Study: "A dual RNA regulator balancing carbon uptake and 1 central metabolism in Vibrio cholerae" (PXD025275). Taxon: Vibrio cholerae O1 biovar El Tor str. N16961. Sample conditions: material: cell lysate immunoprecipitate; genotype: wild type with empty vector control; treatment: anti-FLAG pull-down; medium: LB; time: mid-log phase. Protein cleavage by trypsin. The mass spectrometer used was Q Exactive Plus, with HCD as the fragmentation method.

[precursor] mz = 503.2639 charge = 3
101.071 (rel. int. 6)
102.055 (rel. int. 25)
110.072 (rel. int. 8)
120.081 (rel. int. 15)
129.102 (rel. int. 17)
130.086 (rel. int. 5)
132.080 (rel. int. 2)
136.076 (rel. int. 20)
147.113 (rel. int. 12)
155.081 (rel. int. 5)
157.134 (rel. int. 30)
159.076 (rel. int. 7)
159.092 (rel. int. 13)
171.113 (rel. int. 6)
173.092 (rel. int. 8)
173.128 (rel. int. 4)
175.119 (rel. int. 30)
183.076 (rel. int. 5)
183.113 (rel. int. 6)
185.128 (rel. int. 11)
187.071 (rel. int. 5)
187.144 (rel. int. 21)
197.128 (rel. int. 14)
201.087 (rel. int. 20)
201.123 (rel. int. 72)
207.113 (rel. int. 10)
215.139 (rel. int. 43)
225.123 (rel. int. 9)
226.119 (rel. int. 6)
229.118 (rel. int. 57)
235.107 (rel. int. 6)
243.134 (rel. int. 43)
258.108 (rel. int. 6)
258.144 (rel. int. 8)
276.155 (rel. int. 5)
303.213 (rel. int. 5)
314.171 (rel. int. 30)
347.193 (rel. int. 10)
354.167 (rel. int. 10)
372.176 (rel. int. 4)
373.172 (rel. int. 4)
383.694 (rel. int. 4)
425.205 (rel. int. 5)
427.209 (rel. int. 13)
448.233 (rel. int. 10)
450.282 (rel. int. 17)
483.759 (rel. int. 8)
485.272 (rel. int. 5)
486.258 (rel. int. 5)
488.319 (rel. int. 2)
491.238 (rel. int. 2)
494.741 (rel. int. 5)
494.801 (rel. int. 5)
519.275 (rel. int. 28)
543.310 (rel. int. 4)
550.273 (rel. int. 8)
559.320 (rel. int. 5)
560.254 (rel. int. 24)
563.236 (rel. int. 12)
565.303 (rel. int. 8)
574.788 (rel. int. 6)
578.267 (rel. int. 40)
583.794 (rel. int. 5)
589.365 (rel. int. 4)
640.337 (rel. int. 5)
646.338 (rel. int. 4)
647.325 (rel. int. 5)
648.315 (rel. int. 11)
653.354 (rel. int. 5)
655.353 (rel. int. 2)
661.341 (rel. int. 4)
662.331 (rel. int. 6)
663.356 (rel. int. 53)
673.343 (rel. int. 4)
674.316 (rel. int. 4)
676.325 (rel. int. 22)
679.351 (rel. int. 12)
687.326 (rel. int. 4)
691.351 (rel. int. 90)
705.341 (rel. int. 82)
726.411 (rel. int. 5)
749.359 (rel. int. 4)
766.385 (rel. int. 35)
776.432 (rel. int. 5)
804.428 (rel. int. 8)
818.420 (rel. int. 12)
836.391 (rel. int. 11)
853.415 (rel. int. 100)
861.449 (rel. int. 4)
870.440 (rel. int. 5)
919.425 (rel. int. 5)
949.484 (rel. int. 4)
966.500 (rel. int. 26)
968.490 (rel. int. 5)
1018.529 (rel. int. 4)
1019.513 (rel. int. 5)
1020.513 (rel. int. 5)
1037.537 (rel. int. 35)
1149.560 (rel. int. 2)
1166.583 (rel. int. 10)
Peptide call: VELEALSSNDFKR [confident, 99%]
PTMs: none | Molecular formula: C65H106N18O23 | Calculated monoisotopic mass: 1506.7678 Da | Precursor error: +1.4 ppm | Explained intensity: 41% | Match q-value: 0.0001 | Organism: Vibrio cholerae | Neutral mass: 1506.770 Da
Annotation: 102.055 = E immonium; 120.081 = F immonium; 175.119 = y(1); 201.123 = a(2); 229.118 = b(2); 303.213 = y(2); 314.171 = int(LEA); 354.167 = int(ELE-18); 372.176 = int(ELE); 383.694 = y(6)^2; 427.209 = y(7)^2; 450.282 = y(3); 483.759 = y(8)^2; 519.275 = y(9)^2; 565.303 = y(4); 574.788 = y(10)-18^2; 583.794 = y(10)^2; 640.337 = y(11)^2; 661.341 = y(5)-18; 662.331 = y(5)-17; 679.351 = y(5); 749.359 = y(6)-17; 766.385 = y(6); 836.391 = y(7)-17; 853.415 = y(7); 966.500 = y(8); 1020.513 = y(9)-17; 1037.537 = y(9); 1149.560 = y(10)-17; 1166.583 = y(10)